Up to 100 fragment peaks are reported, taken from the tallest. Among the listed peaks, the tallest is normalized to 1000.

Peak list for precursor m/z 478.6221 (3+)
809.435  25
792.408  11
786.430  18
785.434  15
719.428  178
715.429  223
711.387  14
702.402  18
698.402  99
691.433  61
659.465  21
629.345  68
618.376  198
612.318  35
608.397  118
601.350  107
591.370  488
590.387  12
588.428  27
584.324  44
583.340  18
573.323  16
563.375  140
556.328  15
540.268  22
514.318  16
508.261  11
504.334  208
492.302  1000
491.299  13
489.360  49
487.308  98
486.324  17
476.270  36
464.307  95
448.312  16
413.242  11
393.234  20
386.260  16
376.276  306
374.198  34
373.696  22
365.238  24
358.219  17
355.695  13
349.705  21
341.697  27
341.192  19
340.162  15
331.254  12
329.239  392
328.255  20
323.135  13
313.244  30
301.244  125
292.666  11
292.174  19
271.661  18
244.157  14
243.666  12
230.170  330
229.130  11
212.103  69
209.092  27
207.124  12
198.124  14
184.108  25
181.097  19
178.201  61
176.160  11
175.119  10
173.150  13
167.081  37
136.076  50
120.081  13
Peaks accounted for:
y1+	376.276
y2+	504.334
y3+	618.376
y4+	715.429
y4++	358.219
b1+	329.239
b2+	492.302
b3+	591.370
b4+	719.428
y2-H2O+	486.324
y2-NH3+	487.308
y2-NH3++	244.157
y3-NH3+	601.350
y4-NH3+	698.402
y4-NH3++	349.705
b4-NH3+	702.402
a1+	301.244
a2+	464.307
a3+	563.375
a4+	691.433
int PN-CO	184.108
int PN	212.103
int QPN	340.162
imm Y	136.076
intact tag	230.170
Interpretation: (tmt)-VYVQPNQK(tmt)
Certainty: 0.99
Also possible: nothing close
Formula: C60[13C]8H110N14[15N]2O17
Monoisotopic mass: 1432.8444 Da
Precursor error: +0.1 ppm
Backbone bonds with an ion: 7 of 7
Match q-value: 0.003
Protein: Glutamyl aminopeptidase (Enpep, P16406)
Taxon: Mus musculus
Precursor neutral mass: 1432.844 Da

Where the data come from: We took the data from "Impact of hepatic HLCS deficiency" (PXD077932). The sample is from Mus musculus. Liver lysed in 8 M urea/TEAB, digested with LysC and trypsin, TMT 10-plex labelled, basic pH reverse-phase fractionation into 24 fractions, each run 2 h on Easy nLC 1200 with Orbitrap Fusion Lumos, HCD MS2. Sample details: run type: fraction series; material: liver; genotype: Hlcs floxed; time: 24 h fasted; tmt mix: eGFP-injected control and iCre-injected Hlcs liver knockout; fraction: 8. Proteins were proteolysed with trypsin. Acquisition details: instrument Orbitrap Fusion Lumos, fragmentation HCD.